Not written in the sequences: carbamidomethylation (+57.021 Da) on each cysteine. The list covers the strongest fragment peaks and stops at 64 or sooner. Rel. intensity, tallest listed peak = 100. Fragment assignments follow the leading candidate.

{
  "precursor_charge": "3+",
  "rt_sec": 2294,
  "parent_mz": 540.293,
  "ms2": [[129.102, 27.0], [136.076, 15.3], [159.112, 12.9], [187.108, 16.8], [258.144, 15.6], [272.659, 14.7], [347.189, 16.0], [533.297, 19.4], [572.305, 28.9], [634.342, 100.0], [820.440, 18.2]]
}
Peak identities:
129.102 → y1-H2O+
159.112 → int(SV-CO)
187.108 → int(SV)
258.144 → y2-H2O+
347.189 → y3+
533.297 → y5+
572.305 → b5+
634.342 → y6+
820.440 → y8+
ID: TKENVVQSVTSVAEK (0.90)
Elemental formula: C68H119N19O26 | Bond coverage: 5 of 14 | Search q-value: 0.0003 | Protein match: Gamma-synuclein (SNCG, A0A8C0LYY3) | Measured neutral mass: 1617.857 Da | Order not shown by the fragments: T1-V5, V6-Q7, S8-V9, S11-V12, A13-K15

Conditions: Sample organism: Canis lupus familiaris. The study asks whether polarized epithelial cells release distinct types of small extracellular vesicles from their apical and basolateral sides. Small extracellular vesicles were isolated from the conditioned media of polarized MDCK cells grown on culture inserts and analysed by shotgun proteomics. Sample conditions: strain: MDCK; material: small extracellular vesicles (100,000 g pellet) from conditioned medium; medium: culture medium without fetal bovine serum. Enzyme: trypsin. The mass spectrometer used for acquisition was Q Exactive.